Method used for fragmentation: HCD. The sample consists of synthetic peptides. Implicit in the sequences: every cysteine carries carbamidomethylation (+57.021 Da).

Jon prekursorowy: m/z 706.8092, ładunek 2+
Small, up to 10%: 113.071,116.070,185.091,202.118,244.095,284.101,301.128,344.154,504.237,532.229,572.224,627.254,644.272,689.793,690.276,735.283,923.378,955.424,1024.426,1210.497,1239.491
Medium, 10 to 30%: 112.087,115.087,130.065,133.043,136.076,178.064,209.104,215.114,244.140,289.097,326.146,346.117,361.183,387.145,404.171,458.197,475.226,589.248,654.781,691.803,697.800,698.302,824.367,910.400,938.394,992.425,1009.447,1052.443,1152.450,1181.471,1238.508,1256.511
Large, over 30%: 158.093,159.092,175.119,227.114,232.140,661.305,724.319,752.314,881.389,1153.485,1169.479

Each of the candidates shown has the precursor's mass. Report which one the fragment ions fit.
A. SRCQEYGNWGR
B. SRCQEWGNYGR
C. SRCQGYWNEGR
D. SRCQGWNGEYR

Option C: SRCQGYWNEGR. Count of matched b and y ions: 10 for A, 10 for B, 18 for C and 10 for D.

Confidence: almost certain, 99%
Fragment matches:
175.12 → y1
232.14 → y2
361.18 → y3
475.23 → y4
661.31 → y5
824.37 → y6
881.39 → y7
1009.45 → y8
1169.48 → y9
244.14 → b2
404.17 → b3
532.23 → b4
589.25 → b5
752.31 → b6
938.39 → b7
1052.44 → b8
1181.47 → b9
1238.51 → b10
158.09 → y1-NH3
215.11 → y2-NH3
344.15 → y3-NH3
458.20 → y4-NH3
992.43 → y8-NH3
1152.45 → y9-NH3
654.78 → y10-NH3++
227.11 → b2-NH3
387.15 → b3-NH3
572.22 → b5-NH3
735.28 → b6-NH3
504.24 → a4
724.32 → a6
910.40 → a7
1153.49 → a9
697.80 → precursor-H2O++
698.30 → precursor-NH3++
244.10 → int(NE)
289.10 → int(CQ)
301.13 → int(WN)
346.12 → int(CQG)
112.09 → imm. R-NH3
133.04 → imm. C(cam)
136.08 → imm. Y
159.09 → imm. W